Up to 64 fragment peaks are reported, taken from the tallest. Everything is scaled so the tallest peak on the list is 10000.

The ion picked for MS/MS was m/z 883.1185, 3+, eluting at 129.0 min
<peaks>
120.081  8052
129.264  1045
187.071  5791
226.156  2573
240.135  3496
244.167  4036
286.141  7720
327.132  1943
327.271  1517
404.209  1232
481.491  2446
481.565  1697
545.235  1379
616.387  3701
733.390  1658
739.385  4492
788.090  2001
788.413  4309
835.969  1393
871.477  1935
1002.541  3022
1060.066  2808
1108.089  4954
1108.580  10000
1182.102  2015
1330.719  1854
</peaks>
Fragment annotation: 244.167 [y2 +PK]; 616.387 [y5 +FPK]; 1330.719 [y11]; 835.969 [y14++ +VQI]; 871.477 [y15++ +A]; 1108.089 [y19++]; 187.071 [b2 +EG]; 286.141 [b3 +V]; 226.156 [y2-H2O]; 327.132 [internal PDN]; 545.235 [internal PDNFA]; 120.081 [F immonium]
First choice: EGVFPDNFAVQINELDKDFPKPK
Match confidence: 0.90
Monoisotopic mass: 2646.3330 Da
Organism: Homo sapiens
Neutral mass: 2646.334 Da
Order not shown by the fragments: E1-G2, P5-F8, V10-I12, N13-D18, F19-K21, P22-K23

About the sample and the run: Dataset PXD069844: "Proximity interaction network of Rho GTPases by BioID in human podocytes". The sample derives from Homo sapiens. Recorded for this sample: material: immortalized podocytes, streptavidin pulldown; treatment: BioID bait Rac1; genotype: nucleotide-free mutant. The peptides come from proteins digested with trypsin. Acquired on Orbitrap Fusion.